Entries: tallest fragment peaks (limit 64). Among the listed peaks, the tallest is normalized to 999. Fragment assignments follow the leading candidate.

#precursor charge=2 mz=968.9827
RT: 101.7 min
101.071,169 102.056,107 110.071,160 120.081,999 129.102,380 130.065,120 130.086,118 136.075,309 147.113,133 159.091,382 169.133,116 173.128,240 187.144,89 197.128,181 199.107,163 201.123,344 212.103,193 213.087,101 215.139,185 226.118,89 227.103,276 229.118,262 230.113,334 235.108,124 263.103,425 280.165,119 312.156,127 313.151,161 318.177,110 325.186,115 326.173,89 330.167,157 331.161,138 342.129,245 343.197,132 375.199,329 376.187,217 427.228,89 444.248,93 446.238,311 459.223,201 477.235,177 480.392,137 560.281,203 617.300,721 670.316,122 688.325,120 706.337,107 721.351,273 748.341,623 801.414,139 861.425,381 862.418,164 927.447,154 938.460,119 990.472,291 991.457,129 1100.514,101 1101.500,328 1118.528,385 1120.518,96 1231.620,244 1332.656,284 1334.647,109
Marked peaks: 147.113 -> y1 +K, 318.177 -> y3 +GN, 375.199 -> y4 +G, 446.238 -> y5 +A, 560.281 -> y6 +N, 617.300 -> y7 +G, 748.341 -> y8 +M, 861.425 -> y9 +L, 990.472 -> y10 +E, 1118.528 -> y11 +Q, 1231.620 -> y12 +I, 1332.656 -> y13 +T, 263.103 -> b2 +FD, 376.187 -> b3 +L, 477.235 -> b4 +T, 706.337 -> b6 +QT, 129.102 -> y1-H2O, 130.086 -> y1-NH3, 1100.514 -> y11-H2O, 1101.500 -> y11-NH3, 459.223 -> b4-H2O, 688.325 -> b6-H2O, 801.414 -> b7-H2O, 235.108 -> a2, 187.144 -> LT-CO internal, 197.128 -> LT-H2O internal, 201.123 -> DL-CO internal, 212.103 -> TQ-H2O internal, 215.139 -> LT internal, 229.118 -> DL internal, 230.113 -> TQ internal, 312.156 -> DLT-H2O internal, 313.151 -> TQT-H2O internal, 325.186 -> LTQ-H2O internal, 330.167 -> DLT internal, 331.161 -> TQT internal, 343.197 -> LTQ internal, 444.248 -> LTQT internal, 101.071 -> Imm-Q, 102.056 -> Imm-E, 120.081 -> Imm-F
ID: FDLTQTIQELMGNAGGNK
Confidence in the match: probable
Formula: C82H133N23O29S | Monoisotopic mass: 1935.9360 Da | Precursor mass error: +7.6 ppm | Bond coverage: 15 of 17 | Precursor neutral mass: 1935.951 Da | Residues the ladder does not order: F1-D2, G16-N17

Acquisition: This one is from Drosophila melanogaster. The peptides result from digestion with trypsin. Instrument and fragmentation method: Q Exactive, HCD.